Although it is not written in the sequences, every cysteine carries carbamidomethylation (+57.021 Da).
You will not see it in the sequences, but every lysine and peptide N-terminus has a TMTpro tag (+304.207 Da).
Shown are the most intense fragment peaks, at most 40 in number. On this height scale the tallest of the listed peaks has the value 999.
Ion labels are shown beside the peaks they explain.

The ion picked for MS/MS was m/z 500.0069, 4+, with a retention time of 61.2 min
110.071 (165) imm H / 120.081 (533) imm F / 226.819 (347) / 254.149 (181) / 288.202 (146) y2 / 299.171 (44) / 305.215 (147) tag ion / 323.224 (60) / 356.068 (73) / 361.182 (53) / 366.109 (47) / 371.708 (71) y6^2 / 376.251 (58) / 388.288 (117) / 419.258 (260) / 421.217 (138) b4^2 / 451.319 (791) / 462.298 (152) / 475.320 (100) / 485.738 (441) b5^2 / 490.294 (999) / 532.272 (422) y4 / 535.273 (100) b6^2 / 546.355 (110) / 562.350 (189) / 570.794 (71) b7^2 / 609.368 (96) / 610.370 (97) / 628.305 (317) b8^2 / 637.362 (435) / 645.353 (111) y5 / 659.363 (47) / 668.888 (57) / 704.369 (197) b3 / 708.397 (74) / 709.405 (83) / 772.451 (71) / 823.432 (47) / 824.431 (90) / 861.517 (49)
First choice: DFHHEVADPLDEIR (99%)
PTMs: only the fixed ones | Theoretical neutral mass: 1995.9975 Da | Precursor error: +0.5 ppm | Matched intensity: 38% | Cleavages seen: 9 of 13 | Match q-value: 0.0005 | Protein match: Uncharacterized protein (Bd2910, Q6MJ73) | Protein positions: 107-120 | Protein's organism: Bdellovibrio bacteriovorus | Order not fixed by the main ion series: D1-H3, D11-E12, I13-R14

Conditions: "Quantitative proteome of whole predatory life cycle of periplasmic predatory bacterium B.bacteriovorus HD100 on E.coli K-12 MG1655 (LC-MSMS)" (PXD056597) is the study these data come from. Organism of origin: Bdellovibrio bacteriovorus HD100. Sample conditions: strain: HD100 and K-12 MG1655; material: cell pellet; genotype: wild type; medium: Ca/HEPES buffer. The digestion used trypsin. MS instrument: Orbitrap Fusion Lumos.